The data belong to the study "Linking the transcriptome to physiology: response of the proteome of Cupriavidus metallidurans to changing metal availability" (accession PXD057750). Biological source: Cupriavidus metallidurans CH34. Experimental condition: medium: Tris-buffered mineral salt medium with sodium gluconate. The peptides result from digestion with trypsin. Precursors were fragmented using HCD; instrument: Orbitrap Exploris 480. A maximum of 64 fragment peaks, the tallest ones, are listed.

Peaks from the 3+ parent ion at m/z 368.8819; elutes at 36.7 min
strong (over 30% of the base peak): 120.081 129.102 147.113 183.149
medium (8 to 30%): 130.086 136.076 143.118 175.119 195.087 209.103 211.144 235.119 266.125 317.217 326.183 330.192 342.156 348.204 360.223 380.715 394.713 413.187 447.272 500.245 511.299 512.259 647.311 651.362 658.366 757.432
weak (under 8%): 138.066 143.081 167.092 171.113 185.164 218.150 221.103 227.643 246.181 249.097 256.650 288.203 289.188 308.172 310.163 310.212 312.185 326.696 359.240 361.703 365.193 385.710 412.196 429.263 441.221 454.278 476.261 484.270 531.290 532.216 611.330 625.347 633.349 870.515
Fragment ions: y1 +K at 147.113, y2 +V at 246.181, y3 +A at 317.217, y4 +H at 454.278, y4^2 at 227.643, y5 +G at 511.299, y6 +F at 658.366, y7 +V at 757.432, y8 +I at 870.515, b2 +HP at 235.119, b3 +I at 348.204, b4 +V at 447.272, b6 +FG at 651.362, b6^2 at 326.183, b7^2 +H at 394.713, y1-H2O at 129.102, y1-NH3 at 130.086, b3-H2O at 330.192, b4-H2O at 429.263, b6-H2O at 633.349, b7-H2O^2 at 385.710, int(AV-CO) at 143.118, int(GH-CO) at 167.092, int(AV) at 171.113, int(PI-CO) at 183.149, int(GH) at 195.087, int(HA) at 209.103, int(PI) at 211.144, int(GHA) at 266.125, int(HAV) at 308.172, int(PIV) at 310.212, int(FGH) at 342.156, int(GHAV) at 365.193, int(VFGH) at 441.221, F immonium at 120.081
Plausible peptides:
* HPIVFGHAVK (confidence 99%)
Monoisotopic mass: 1103.6240 Da
Mass error: -0.1 ppm
Taxon: Cupriavidus metallidurans
Precursor neutral mass: 1103.624 Da
Peptide ends: one end was not made by the enzyme
Order taken from the database: H1-P2